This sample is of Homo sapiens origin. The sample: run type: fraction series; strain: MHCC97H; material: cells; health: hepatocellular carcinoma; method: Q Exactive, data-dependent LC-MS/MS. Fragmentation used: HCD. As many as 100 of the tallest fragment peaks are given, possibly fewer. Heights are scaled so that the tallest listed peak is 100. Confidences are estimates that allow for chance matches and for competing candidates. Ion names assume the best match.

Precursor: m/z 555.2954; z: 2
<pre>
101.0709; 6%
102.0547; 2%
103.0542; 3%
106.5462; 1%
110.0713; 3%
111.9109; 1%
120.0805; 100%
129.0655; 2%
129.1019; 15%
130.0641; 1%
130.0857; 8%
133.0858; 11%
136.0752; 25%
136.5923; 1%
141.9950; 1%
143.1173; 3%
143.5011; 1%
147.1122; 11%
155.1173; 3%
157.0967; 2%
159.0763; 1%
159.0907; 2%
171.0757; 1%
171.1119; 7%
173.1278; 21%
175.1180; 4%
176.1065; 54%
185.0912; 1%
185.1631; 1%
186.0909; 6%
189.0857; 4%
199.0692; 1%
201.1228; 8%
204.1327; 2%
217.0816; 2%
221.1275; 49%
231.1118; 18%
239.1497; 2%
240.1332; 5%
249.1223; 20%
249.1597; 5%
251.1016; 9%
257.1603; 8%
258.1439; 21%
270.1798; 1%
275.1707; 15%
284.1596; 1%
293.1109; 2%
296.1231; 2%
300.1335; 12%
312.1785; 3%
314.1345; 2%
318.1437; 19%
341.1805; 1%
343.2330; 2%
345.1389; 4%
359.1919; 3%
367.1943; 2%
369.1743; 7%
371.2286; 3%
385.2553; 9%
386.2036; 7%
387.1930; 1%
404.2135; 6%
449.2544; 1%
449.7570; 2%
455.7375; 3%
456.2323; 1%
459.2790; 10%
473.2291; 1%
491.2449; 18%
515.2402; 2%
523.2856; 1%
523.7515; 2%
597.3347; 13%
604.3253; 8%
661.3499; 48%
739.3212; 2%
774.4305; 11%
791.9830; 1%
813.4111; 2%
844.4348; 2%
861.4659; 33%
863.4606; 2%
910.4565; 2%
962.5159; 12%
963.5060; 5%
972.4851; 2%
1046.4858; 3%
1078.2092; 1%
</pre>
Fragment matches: 147.11 (y1 +K), 275.17 (y2 +Q), 404.21 (y3 +E), 491.24 (y4 +S), 604.33 (y5 +L), 661.35 (y6 +G), 774.43 (y7 +L), 861.47 (y8 +S), 962.52 (y9 +T), 249.12 (b2 +FT), 129.10 (y1-H2O), 130.09 (y1-NH3), 257.16 (y2-H2O), 258.14 (y2-NH3), 386.20 (y3-H2O), 473.23 (y4-H2O), 844.43 (y8-NH3), 231.11 (b2-H2O), 318.14 (b3-H2O), 221.13 (a2), 143.12 (internal-LG-CO), 171.08 (internal-TS-H2O), 171.11 (internal-LG), 173.13 (internal-SL-CO), 189.09 (internal-TS), 199.07 (internal-SE-H2O), 201.12 (internal-SL), 217.08 (internal-SE), 345.14 (internal-SEQ), 359.19 (internal-TSLG), 371.23 (internal-SLGL), 101.07 (immonium Q), 102.05 (immonium E), 120.08 (immonium F)
Assignment: FTSLGLSEQK
Confidence: secure
Modifications: none; Calculated mass: 1108.5764 Da; Precursor error: -0.2 ppm; Matched intensity: 66%; Taxon: Homo sapiens; Order not shown by the fragments: none